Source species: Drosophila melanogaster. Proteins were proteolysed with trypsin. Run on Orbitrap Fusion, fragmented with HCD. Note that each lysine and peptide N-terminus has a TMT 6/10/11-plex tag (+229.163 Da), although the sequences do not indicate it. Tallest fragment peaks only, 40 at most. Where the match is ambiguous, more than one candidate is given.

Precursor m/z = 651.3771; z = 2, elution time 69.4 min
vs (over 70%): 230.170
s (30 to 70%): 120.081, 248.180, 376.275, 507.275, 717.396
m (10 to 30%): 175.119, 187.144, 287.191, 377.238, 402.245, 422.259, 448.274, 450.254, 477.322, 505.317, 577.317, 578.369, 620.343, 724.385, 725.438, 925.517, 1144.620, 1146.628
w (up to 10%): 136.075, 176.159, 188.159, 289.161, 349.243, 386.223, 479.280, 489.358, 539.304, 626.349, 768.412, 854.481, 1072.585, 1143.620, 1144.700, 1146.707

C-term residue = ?
Lysine (K)

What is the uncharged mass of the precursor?
Evaluating 2 × (m/z − 1.00728) gives 1300.740 Da.

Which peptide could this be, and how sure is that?
1) FAEFTTK - 0.99

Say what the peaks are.
y1 (376.275) | y2 (477.322) | y3 (578.369) | y4 (725.438) | y5 (854.481) | y6 (925.517) | b1 (377.238) | b2 (448.274) | b3 (577.317) | b4 (724.385) | a1 (349.243) | imm(F) (120.081) | whole tag (230.170)

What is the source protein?
Ubiquitin conjugation factor E4 B (Ube4B, Q9VK44), residues 526 to 532.

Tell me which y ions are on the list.
y1, y2, y3, y4, y5 and y6.

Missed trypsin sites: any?
Count: 0.